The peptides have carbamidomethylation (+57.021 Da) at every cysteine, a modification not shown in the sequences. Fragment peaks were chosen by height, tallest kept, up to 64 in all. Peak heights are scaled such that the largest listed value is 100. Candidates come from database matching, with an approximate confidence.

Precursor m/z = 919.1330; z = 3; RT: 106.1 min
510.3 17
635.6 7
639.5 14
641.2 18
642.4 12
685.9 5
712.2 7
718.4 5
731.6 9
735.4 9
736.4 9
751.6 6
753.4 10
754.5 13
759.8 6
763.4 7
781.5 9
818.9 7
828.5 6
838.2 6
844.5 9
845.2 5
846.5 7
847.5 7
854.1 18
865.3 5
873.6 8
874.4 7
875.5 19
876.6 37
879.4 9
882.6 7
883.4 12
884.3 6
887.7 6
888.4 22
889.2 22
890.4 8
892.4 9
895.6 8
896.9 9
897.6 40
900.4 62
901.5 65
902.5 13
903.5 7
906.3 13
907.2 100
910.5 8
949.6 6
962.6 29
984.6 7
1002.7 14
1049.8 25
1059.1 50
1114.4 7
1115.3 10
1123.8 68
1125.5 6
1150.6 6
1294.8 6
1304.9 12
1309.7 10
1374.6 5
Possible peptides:
- HFQNQVDFVCVSGSTSPIIEPLFK(+6) 0.98
PTMs: a heavy SILAC label on K24; Theoretical neutral mass: 2754.3783 Da; Error: -0.4 ppm; Intensity explained: 34%; Backbone bonds with an ion: 10 of 23; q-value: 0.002; Source protein: Trehalose synthase complex regulatory subunit TPS3 (TPS3, P38426); Organism: Saccharomyces cerevisiae; Observed mass: 2754.377 Da; Stretches of unproven order: F2-V6, D7-V11, G13-S14, P17-I18, P21-K24
Identified fragments: y4 510.3, y5 639.5, b12^2 731.6, b6-H2O 736.4, b6 754.5, b15^2 854.1, b16^2 897.6, y8 962.6, b18^2 1002.7, y9 1049.8, b19^2 1059.1, b20^2 1123.8, y10 1150.6, y12 1294.8, y23^2 1309.7, b11 1374.6

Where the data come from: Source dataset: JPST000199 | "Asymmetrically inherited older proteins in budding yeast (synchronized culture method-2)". Material from Saccharomyces cerevisiae was analysed. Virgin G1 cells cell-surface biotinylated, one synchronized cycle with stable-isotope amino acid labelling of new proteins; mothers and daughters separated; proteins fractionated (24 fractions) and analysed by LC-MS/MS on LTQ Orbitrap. Conditions of this sample: run type: fraction series; material: mother cells; time: one synchronized cell cycle from virgin G1 cells; fraction: 7. Peptides were generated by digestion with trypsin. Mass spectrometer: LTQ Orbitrap. Expect fragment mass errors of up to 0.5 m/z.